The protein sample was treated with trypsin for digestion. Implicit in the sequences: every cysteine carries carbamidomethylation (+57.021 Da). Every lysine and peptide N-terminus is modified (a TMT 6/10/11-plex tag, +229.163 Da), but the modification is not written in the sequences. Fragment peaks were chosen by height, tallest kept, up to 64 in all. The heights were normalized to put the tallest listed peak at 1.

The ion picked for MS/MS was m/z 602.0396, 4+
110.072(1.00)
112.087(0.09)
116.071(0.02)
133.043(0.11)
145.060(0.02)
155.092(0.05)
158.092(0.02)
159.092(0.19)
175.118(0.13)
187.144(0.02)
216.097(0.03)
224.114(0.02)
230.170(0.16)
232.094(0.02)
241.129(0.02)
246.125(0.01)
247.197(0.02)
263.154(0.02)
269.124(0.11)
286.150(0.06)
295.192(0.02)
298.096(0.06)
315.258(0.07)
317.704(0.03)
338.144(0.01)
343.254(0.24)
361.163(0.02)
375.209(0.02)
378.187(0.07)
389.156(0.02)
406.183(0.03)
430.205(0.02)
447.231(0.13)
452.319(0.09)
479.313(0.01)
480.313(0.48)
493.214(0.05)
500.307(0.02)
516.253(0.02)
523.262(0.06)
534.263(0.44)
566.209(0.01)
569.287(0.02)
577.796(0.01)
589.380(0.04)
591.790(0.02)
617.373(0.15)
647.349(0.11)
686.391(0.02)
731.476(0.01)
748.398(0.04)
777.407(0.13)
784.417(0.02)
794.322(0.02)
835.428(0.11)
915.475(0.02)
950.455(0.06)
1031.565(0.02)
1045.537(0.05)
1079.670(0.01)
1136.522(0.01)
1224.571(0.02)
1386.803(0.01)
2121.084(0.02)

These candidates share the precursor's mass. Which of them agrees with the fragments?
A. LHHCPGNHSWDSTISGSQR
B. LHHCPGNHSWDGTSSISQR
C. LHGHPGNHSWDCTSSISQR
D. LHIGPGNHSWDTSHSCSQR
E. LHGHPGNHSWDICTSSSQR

A

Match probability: 0.99
What each peak is:
- Imm-H, 110.072
- b2, 480.313
- y5, 534.263
- b1, 343.254
- Imm-W, 159.092
- cleaved tag, 230.170
- b3, 617.373
- y1, 175.118
- b4, 777.407
- y4, 447.231
- Imm-C(cam), 133.043
- int PGN, 269.124
- y8, 835.428
- y6, 647.349
- a2, 452.319
- Imm-R-17, 112.087
- a1, 315.258
- b7^2, 523.262
- y9, 950.455
- int HC, 298.096
- y2-17, 286.150
- int PGNHS, 493.214
- b7, 1045.537
- y7, 748.398
- a3, 589.380
- int SQ, 216.097
- int PGNH, 406.183
- y5-18, 516.253
- b8^2, 591.790
- y4-17, 430.205
- y1-17, 158.092
- int SG, 145.060
- int SGS, 232.094
- y10, 1136.522